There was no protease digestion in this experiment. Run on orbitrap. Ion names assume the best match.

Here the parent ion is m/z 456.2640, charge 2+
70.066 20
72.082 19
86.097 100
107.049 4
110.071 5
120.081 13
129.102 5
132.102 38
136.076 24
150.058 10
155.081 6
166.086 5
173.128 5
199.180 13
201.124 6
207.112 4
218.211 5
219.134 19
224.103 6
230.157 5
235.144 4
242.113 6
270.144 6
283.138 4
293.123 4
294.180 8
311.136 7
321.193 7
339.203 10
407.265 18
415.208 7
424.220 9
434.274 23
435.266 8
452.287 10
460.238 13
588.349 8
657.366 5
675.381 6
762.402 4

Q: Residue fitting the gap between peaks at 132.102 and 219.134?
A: Gap: 87.032 | Match: serine (S) | Residue mass: 87.032

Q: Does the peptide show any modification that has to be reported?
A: No, nothing to report.

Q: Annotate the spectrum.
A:
y1 +L: 132.102
y2 +S: 219.134
y5 +PGS: 460.238
b3 +QPL: 339.203
b4 +I: 452.287
y2-H2O: 201.124
b3-H2O: 321.193
b4-H2O: 434.274
b6-H2O: 588.349
b7-H2O: 675.381
internal PG: 155.081
internal PGS-H2O: 224.103
internal PGS: 242.113
Imm-P: 70.066
Imm-L/I: 86.097

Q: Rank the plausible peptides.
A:
- QPLIPGSSL	99%

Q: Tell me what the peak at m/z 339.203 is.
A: At m/z 339.203: b3, corresponding to the first 3 residues (QPL), charge 1+.

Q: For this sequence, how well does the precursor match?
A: The m/z should be 456.2635 in theory, so the error is +1.2 ppm.

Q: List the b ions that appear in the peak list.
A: b3 and b4.

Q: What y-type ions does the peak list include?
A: y1, y2 and y5.